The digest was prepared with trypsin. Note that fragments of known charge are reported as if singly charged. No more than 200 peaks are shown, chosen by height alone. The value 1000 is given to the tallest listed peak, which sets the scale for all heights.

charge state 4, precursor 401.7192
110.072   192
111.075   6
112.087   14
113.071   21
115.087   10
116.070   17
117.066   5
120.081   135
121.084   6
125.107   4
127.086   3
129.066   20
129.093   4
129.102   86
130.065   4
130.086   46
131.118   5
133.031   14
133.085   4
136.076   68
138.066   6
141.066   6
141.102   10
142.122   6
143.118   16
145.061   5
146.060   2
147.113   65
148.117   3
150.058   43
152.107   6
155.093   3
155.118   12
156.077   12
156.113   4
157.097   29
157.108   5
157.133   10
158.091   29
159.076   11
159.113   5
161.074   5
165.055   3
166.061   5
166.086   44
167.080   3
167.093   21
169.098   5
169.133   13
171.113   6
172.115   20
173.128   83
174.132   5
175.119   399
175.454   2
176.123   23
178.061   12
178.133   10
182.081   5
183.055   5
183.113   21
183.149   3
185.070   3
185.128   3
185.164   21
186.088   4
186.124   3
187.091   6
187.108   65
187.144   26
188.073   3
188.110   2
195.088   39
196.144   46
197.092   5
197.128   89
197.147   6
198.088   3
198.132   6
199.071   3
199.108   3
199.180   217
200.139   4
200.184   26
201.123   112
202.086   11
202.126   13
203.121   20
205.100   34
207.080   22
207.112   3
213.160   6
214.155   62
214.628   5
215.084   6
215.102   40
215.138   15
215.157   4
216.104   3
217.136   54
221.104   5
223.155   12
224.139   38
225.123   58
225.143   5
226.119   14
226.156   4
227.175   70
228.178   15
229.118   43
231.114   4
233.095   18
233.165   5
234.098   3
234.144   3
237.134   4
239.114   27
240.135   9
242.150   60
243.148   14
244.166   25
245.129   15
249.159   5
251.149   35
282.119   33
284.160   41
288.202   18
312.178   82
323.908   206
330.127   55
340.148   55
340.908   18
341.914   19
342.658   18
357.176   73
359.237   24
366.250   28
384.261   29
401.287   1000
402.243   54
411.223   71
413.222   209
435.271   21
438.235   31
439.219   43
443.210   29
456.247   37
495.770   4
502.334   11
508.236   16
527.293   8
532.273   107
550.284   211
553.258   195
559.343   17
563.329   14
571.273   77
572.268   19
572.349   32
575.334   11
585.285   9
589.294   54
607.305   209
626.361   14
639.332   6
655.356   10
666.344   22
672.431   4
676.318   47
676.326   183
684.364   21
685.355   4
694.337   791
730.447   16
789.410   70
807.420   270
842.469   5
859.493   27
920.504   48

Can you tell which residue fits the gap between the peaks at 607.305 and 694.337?
The gap is 87.032, which matches serine (S), residue mass 87.032.

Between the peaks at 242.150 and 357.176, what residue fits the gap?
The step is 115.026; aspartate (D) has residue mass 115.027 and matches it.

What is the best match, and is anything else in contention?
QLDVDILISGHTHR
P(correct): 0.99

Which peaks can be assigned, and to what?
110.072: H immonium
111.075: H immonium isotope
112.087: R-NH3 immonium
117.066: int SG-CO
145.061: int SG
157.108: y1-H2O
158.091: y1-NH3
167.093: int GH-CO
173.128: int IS-CO
174.132: int IS-CO isotope
175.119: y1
176.123: y1 isotope
183.113: int IS-H2O
187.108: int DV-CO
188.110: int DV-CO isotope
195.088: int GH
199.180: int IL-CO
200.184: int IL-CO isotope
201.123: int IS
202.126: int IS isotope
214.155: a2
215.102: int DV
216.104: int DV isotope
221.104: int HT-H2O
224.139: b2-H2O
225.123: b2-NH3
225.143: b2-H2O isotope
227.175: int IL
228.178: int IL isotope
229.118: int LD
239.114: int HT
242.150: b2
282.119: int SGH
312.178: y2
330.127: int DVD
340.148: b3-NH3
357.176: b3
413.222: y3
438.235: b4-H2O
439.219: b4-NH3
443.210: int LDVD
456.247: b4
532.273: y4-H2O
550.284: y4
553.258: b5-H2O
571.273: b5
589.294: y5-H2O
607.305: y5
666.344: b6-H2O
676.326: y6-H2O
684.364: b6
694.337: y6
789.410: y7-H2O
807.420: y7
920.504: y8

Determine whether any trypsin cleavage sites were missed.
Count: 0.